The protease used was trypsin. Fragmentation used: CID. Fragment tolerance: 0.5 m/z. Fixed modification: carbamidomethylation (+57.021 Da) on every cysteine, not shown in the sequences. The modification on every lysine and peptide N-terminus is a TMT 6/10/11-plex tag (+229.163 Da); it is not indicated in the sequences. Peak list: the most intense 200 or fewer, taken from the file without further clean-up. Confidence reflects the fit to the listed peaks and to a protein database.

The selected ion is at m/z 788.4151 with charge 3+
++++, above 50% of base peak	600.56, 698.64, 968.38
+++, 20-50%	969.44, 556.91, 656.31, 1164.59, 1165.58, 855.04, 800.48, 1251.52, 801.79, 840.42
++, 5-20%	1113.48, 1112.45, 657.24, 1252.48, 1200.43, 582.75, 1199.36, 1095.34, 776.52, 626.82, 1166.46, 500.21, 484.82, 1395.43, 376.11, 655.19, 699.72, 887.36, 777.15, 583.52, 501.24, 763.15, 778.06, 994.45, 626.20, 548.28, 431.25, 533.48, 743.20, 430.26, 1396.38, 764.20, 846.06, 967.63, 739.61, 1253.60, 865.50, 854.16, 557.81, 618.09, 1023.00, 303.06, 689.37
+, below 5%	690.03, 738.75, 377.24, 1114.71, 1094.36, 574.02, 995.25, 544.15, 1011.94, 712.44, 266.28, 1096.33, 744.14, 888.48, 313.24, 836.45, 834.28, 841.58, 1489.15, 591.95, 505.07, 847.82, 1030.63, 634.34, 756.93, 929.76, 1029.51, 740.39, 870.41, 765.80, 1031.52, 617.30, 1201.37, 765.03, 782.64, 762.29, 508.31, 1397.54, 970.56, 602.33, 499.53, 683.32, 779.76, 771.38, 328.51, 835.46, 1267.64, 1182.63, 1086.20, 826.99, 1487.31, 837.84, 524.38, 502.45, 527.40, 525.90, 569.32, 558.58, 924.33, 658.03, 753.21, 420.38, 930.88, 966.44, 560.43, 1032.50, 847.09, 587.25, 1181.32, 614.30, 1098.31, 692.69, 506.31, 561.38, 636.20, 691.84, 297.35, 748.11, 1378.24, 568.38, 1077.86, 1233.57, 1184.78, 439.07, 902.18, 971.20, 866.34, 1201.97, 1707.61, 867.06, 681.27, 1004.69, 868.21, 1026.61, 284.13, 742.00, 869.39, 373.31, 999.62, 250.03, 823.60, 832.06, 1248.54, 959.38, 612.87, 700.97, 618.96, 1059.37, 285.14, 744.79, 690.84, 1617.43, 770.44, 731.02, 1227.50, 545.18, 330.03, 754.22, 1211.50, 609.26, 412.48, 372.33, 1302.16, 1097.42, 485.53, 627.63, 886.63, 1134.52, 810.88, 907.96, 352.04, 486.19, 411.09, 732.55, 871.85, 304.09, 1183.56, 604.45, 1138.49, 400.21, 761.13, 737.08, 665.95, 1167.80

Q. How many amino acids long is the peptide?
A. The peptide has 20 residues.

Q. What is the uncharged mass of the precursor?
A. M = (m/z − 1.00728) × 3 = 2362.223 Da.

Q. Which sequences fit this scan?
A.
  LSPQGQQPVSPQSGSPQQQR (prob. 0.99)

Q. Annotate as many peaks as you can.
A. 303.06 (y2), 431.25 (y3), 656.31 (y5), 743.20 (y6), 800.48 (y7), 887.36 (y8), 1112.45 (y10), 556.91 (y10^2), 1199.36 (y11), 600.56 (y11^2), 1395.43 (y13), 698.64 (y13^2), 762.29 (y14^2), 855.04 (y16^2), 430.26 (b2), 527.40 (b3), 655.19 (b4), 712.44 (b5), 840.42 (b6), 968.38 (b7), 484.82 (b7^2), 533.48 (b8^2), 1164.59 (b9), 582.75 (b9^2), 1251.52 (b10), 626.82 (b10^2), 801.79 (b14-18^2), 1095.34 (b19^2 or y10-17), 657.24 (y5 M+1), 744.14 (y6 M+1), 841.58 (b6 M+1), 888.48 (y8 M+1), 969.44 (b7 M+1), 1252.48 (b10 M+1), 1396.38 (y13 M+1)

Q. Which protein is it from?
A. Synapsin-3 (Syn3, Q8JZP2, Mus musculus), residues 460 to 479.